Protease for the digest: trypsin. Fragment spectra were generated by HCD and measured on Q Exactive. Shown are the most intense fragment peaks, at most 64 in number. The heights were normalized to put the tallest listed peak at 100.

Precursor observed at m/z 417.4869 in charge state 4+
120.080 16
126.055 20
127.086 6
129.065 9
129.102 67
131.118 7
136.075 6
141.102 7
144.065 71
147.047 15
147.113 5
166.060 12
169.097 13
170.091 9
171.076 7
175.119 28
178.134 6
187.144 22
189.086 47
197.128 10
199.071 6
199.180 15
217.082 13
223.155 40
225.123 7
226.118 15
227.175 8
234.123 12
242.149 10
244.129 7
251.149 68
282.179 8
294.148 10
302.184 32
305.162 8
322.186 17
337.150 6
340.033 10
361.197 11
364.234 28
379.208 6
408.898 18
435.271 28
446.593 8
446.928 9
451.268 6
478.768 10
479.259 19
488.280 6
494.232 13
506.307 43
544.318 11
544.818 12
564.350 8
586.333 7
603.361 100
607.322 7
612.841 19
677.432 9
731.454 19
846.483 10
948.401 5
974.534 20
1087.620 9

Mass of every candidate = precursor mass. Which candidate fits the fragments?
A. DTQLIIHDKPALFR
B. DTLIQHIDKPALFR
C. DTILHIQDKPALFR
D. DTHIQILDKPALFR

C = DTILHIQDKPALFR.

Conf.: confident, 99%
Peaks accounted for: y1 (175.119) | y2 (322.186) | y3 (435.271) | y4 (506.307) | y5 (603.361) | y5++ (302.184) | y6 (731.454) | y7 (846.483) | y8 (974.534) | y9 (1087.620) | y9++ (544.318) | y10++ (612.841) | y10+++ (408.898) | y11+++ (446.593) | b2 (217.082) | y2-NH3 (305.162) | y5-NH3 (586.333) | y8-H2O++ (478.768) | y8-NH3++ (479.259) | b2-H2O (199.071) | a2 (189.086) | int. PA-CO (141.102) | int. PA (169.097) | int. IL-CO (199.180) | int. LH-CO (223.155) | int. IL (227.175) | int. IQ (242.149) | int. DK (244.129) | int. LH (251.149) | int. PAL (282.179) | int. ILH (364.234) | int. HIQ (379.208) | int. HIQD (494.232) | imm. F (120.080) | y11+++ M+1 (446.928) | y9++ M+1 (544.818)